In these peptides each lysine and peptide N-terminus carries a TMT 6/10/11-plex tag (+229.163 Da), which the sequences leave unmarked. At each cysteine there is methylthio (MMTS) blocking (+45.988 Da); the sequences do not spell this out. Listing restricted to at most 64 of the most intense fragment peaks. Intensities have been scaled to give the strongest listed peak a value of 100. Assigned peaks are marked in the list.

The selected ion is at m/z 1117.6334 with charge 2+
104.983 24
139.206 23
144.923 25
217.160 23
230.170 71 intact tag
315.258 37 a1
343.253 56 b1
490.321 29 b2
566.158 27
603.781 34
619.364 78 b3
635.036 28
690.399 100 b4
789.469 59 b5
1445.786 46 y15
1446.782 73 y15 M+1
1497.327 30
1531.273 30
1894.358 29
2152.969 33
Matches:
1. LFEAVPQLAGTAPQAPAAPR: fairly confident, 90%
Chemical formula: C99[13C]4H165N26[15N]O28
Calculated monoisotopic mass: 2233.2422 Da
Bonds covered: 5 of 19
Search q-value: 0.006
Protein match: Xin actin binding repeat containing 1 (XIRP1, G1U037)
Location: 1359-1378
Observed mass: 2233.252 Da

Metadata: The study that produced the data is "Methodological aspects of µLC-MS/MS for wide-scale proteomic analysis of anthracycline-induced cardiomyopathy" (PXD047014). The sample material stems from Oryctolagus cuniculus. The sample: strain: New Zealand White; material: left ventricular myocardium; tmt channels: daunorubicin-treated and saline control, 3 animals each. Proteins were digested with trypsin. Instrument: Q Exactive, HCD.